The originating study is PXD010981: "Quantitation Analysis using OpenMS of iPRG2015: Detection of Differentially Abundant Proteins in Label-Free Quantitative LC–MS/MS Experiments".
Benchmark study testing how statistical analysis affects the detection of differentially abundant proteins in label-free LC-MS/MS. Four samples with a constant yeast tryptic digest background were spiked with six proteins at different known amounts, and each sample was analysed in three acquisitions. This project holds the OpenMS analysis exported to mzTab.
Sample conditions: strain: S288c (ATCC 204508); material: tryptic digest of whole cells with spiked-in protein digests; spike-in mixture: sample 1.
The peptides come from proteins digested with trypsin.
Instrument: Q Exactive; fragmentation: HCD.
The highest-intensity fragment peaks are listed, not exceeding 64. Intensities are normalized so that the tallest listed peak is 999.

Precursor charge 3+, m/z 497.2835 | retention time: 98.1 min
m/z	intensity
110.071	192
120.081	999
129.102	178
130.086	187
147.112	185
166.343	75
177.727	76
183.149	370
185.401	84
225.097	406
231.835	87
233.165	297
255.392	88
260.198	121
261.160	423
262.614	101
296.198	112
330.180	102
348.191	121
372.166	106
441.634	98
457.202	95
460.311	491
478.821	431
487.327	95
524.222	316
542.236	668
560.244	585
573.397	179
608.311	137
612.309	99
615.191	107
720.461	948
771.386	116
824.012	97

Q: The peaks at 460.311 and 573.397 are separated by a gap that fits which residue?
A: Gap 113.086: leucine or isoleucine (L/I), residue mass 113.084.

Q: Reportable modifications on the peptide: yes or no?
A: No.

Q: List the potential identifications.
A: HSFTSPIFISLLK (prob. 99%)

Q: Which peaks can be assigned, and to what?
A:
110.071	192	immonium H
120.081	999	immonium F
129.102	178	y1-H2O
130.086	187	y1-NH3
147.112	185	y1
166.343	75	none
177.727	76	none
183.149	370	none
185.401	84	none
225.097	406	b2
231.835	87	none
233.165	297	int IF-CO
255.392	88	none
260.198	121	y2
261.160	423	int IF
262.614	101	none
296.198	112	none
330.180	102	int FIS-H2O
348.191	121	int FIS
372.166	106	b3
441.634	98	none
457.202	95	none
460.311	491	y4
478.821	431	none
487.327	95	none
524.222	316	none
542.236	668	b5-H2O
560.244	585	b5
573.397	179	y5
608.311	137	none
612.309	99	none
615.191	107	none
720.461	948	y6
771.386	116	none
824.012	97	none

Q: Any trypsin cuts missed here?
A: None present.

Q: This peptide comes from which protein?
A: Inositol hexakisphosphate and diphosphoinositol-pentakisphosphate kinase (VIP1, Q06685), residues 559 to 571.

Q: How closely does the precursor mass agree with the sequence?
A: Calc. m/z 497.2853, error -3.6 ppm.